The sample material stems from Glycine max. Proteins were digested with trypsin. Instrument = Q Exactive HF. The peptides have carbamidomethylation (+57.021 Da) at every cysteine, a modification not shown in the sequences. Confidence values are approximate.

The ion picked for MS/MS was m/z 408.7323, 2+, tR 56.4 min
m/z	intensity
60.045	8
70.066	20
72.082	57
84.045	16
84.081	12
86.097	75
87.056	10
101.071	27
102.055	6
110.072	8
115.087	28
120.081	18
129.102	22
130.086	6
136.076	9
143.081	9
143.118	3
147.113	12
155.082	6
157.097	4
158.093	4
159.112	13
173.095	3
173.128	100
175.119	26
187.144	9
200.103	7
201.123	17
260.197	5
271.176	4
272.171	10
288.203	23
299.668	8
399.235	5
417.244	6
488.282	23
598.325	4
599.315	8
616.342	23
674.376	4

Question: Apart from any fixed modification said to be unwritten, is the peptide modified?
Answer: Negative.

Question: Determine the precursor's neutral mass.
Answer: 815.450 Da [(m/z − 1.00728) × 2].

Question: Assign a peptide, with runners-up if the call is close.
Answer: SLQAELR
Posterior probability: 99%
Next best: none close

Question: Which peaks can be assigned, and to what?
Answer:
60.045 → a1
84.045 → imm E-H2O
86.097 → imm L/I
101.071 → imm Q
102.055 → imm E
158.093 → y1-NH3
173.128 → a2
175.119 → y1
200.103 → internal-QA
201.123 → b2
271.176 → y2-NH3
288.203 → y2
299.668 → y5-H2O(2+)
399.235 → y3-H2O
417.244 → y3
488.282 → y4
598.325 → y5-H2O
599.315 → y5-NH3
616.342 → y5